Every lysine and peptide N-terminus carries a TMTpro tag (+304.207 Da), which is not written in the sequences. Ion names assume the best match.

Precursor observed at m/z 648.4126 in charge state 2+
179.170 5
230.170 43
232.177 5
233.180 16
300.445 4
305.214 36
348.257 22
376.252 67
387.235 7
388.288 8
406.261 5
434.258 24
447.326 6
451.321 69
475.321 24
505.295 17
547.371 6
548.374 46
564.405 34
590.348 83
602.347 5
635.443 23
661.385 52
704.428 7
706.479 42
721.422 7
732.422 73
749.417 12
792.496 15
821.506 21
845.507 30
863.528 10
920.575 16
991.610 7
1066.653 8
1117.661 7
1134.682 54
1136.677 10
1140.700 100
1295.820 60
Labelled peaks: 451.32 (y1); 564.41 (y2); 635.44 (y3); 706.48 (y4); 821.51 (y5); 920.58 (y6); 376.25 (b1); 475.32 (b2); 590.35 (b3); 661.39 (b4); 732.42 (b5); 845.51 (b6); 348.26 (a1); 447.33 (a2); 704.43 (a5); 1295.82 (parent); 305.21 (tag ion)
Rank 1: AVDAALK
Assignment confidence: 0.98
Lower-ranked matches: none found
Elemental formula: C46[13C]14H104N10[15N]4O16; Calculated monoisotopic mass: 1294.8106 Da; Error: +0.1 ppm; Backbone bonds with an ion: 6 of 6; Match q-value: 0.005; Protein match: Kininogen-1 (KNG1, P01042); Location: 36-42; Protein's organism: Homo sapiens

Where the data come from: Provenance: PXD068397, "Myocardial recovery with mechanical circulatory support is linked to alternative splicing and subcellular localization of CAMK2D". The sample originates from Homo sapiens. The proteins underwent trypsin digestion. Data were collected on Q Exactive HF-X. Fragments with a clear isotope pattern were recalculated as singly charged ions.